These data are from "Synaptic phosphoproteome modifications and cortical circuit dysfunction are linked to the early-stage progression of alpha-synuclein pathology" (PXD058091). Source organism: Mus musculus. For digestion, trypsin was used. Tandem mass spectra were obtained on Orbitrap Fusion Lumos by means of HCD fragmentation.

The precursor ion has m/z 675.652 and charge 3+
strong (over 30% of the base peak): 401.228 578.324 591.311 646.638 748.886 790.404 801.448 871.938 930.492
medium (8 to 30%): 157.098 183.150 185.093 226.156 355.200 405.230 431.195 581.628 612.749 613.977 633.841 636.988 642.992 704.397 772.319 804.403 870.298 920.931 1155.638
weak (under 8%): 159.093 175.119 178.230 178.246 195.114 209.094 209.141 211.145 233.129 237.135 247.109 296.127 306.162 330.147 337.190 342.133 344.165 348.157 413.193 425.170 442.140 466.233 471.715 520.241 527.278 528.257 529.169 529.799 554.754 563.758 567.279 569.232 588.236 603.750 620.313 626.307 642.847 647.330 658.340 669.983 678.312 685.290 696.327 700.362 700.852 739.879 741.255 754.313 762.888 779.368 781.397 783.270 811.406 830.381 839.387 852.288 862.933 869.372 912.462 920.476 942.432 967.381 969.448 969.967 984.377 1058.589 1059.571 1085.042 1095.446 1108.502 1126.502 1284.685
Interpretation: SPYT(ph)PDEPKEPIWVMR (0.99)
PTMs: phosphorylation on T4
Chemical formula: C89H134N21O29PS
Calculated mass: 2023.9115 Da
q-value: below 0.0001
Source protein: Amyloid-beta A4 precursor protein-binding family A member 1 (Apba1, B2RUJ5)
Location: 372-387
Protein's organism: Mus musculus
Observed mass: 2023.934 Da
Explained peaks:
a2 157.098
W immonium 159.093
y1 175.119
int PI-CO 183.150
b2 185.093
int PI 211.145
int PK 226.156
y2 306.162
b3-H2O 330.147
int EPK-H2O 337.190
int PDE 342.133
b3 348.157
int EPK 355.200
y6 2+ 401.228
y3 405.230
b4-H3PO4 431.195
int PYT(ph) 442.140
b4 529.169
y8 2+ 529.799
b10-H3PO4 2+ 563.758
int PDEPK 567.279
y9 2+ 578.324
y4 591.311
b10-H2O 2+ 603.750
b10 2+ 612.749
y10-H2O 2+ 633.841
y10 2+ 642.847
precursor-H3PO4 3+ 642.992
y15 3+ 646.638
int PDEPKE 696.327
y11 2+ 700.362
y5 704.397
y12-H2O 2+ 739.879
b6 741.255
y12 2+ 748.886
b7-H3PO4 772.319
int PYT(ph)PDE 783.270
y13-H3PO4 2+ 790.404
y6 801.448
b14-H3PO4 2+ 811.406
y13-H2O 2+ 830.381
y13 2+ 839.387
b7-H2O 852.288
b8-H3PO4 869.372
b7 870.298
y14-H3PO4 2+ 871.938
y14 2+ 920.931
y7 930.492
y15 2+ 969.448
y8 1058.589
b9 1095.446
b10-H3PO4 1126.502
y9 1155.638
y10 1284.685